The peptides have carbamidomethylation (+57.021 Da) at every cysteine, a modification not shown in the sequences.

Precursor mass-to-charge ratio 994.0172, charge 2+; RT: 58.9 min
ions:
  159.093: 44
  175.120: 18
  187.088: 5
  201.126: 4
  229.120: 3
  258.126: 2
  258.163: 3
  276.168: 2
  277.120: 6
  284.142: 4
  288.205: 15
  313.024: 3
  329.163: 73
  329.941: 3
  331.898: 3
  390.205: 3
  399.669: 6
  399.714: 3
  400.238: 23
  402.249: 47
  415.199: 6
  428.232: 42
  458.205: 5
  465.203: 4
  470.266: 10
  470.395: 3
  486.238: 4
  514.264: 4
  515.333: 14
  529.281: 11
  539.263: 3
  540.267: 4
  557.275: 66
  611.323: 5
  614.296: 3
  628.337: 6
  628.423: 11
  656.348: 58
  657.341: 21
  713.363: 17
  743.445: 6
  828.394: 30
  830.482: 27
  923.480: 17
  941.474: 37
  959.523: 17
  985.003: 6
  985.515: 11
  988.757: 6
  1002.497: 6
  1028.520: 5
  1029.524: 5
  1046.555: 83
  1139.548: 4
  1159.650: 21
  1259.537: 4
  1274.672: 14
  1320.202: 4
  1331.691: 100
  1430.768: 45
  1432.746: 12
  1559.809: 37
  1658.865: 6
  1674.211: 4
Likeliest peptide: AAWVEVGDISESDLLNLR
Chance of being right: 0.99
PTMs: none
Formula: C87H139N23O30
Monoisotopic mass: 1986.0058 Da
Explained intensity: 89%
Bond coverage: 15 of 17
Source protein: Transketolase-like protein 2 (TKTL2, Q9H0I9)
Residues: 85-102
Residues the ladder does not order: A1-W3
Identified fragments: 159.093 imm W, 175.120 y1, 201.126 int IS, 229.120 int VE, 258.126 int AW, 288.205 y2, 329.163 b3, 400.238 a4, 402.249 y3, 415.199 int WVE, 428.232 b4, 486.238 int AWVE, 515.333 y4, 529.281 a5, 539.263 b5-H2O, 557.275 b5, 628.423 y5, 656.348 b6, 657.341 y12-H2O(2+), 713.363 b7, 743.445 y6, 828.394 b8, 830.482 y7, 923.480 b9-H2O, 941.474 b9, 959.523 y8, 985.003 precursor-H2O(2+), 985.515 precursor-NH3(2+), 1028.520 b10, 1029.524 y9-NH3, 1046.555 y9, 1139.548 b11-H2O, 1159.650 y10, 1274.672 y11, 1331.691 y12, 1430.768 y13, 1559.809 y14, 1658.865 y15

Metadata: Sample organism: Homo sapiens. Ion dissociation was performed by HCD.